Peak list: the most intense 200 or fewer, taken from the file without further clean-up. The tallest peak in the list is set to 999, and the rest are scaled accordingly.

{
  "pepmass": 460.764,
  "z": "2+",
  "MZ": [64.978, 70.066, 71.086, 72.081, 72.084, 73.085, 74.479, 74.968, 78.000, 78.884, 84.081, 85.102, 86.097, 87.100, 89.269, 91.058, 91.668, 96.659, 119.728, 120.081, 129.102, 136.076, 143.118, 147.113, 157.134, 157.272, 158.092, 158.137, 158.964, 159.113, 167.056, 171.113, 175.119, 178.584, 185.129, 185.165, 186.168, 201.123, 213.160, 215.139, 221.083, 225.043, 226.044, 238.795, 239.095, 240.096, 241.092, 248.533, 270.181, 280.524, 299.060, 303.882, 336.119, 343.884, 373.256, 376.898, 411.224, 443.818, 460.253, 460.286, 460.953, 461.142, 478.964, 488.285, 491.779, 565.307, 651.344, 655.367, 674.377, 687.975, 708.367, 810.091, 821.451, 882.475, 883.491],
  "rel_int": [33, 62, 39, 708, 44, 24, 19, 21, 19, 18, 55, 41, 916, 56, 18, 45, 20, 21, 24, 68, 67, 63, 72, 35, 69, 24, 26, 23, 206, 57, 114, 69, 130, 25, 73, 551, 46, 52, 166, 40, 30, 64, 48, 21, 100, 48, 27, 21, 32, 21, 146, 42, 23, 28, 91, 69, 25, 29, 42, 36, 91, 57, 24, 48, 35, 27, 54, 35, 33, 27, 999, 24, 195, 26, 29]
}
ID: VLGYDVVR
Reliability: 99%
Modified residues: none
Chemical formula: C42H69N11O12
Calculated mass: 919.5127 Da
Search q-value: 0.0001
Source protein: ABC efflux transporter, ATP-binding protein (NVIE_006460, A0A060HHQ7)
Protein positions: 64-71
Organism: Nitrososphaera viennensis
Fragment ions: imm V 72.081; imm V iso1 73.085; imm L/I 86.097; imm L/I iso1 87.100; imm Y 136.076; internal LG-CO 143.118; y1-NH3+ 158.092; internal LG 171.113; y1+ 175.119; a2+ 185.165; a2+ iso1 186.168; b2+ 213.160; b3+ 270.181; internal GYD 336.119; y3+ 373.256; y4+ 488.285; y5+ 651.344; y6+ 708.367; y7+ 821.451

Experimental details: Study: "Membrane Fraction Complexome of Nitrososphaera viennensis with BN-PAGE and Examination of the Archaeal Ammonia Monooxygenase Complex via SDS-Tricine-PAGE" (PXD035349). The specimen is from Nitrososphaera viennensis EN76. Recorded for this sample: strain: EN76; material: membrane fraction; medium: freshwater medium with ammonium chloride and pyruvate; setting: continuous bioreactor culture; extract: n-dodecyl-beta-D-maltoside solubilised membrane proteins, gel bands. Digestion of the proteins employed trypsin. Acquisition was done on Q Exactive HF. Charge deconvolution was applied to those fragments whose charge was readable.